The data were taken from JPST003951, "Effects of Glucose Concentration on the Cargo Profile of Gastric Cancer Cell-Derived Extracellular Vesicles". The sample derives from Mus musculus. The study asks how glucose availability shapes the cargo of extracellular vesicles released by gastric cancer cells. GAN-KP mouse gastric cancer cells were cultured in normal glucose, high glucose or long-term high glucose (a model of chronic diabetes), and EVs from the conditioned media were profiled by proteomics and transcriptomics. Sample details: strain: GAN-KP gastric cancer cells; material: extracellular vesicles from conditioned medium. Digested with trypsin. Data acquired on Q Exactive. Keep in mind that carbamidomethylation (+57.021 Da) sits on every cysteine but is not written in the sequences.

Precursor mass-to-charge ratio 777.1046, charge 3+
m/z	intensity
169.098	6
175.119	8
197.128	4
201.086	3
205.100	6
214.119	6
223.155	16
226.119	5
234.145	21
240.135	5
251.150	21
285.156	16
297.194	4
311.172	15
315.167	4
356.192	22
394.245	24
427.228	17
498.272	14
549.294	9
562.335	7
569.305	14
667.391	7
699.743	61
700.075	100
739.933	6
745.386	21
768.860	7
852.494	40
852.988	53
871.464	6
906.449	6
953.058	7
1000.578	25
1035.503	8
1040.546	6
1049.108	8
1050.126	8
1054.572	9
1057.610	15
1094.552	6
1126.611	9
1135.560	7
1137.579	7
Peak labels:
- 175.119: y1
- 1057.610: y10
- 739.933: y14++
- 852.494: y16++
- 1000.578: y19++
- 667.391: y19+++
- 1049.108: y20++
- 699.743: y20+++
- 205.100: a2
- 700.075: y20+++ M+1
- 852.988: y16++ M+1
Proposed sequence: TMPPAKPQPPARPPPPVLPANR
ID confidence: good
Chemical formula: C106H173N31O26S
Calculated mass: 2328.2889 Da
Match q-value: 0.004
Taxon: Mus musculus
Neutral mass: 2328.292 Da
Order not fixed by the main ion series: T1-M2, P4-K6, P7-Q8, P9-R12, P13-N21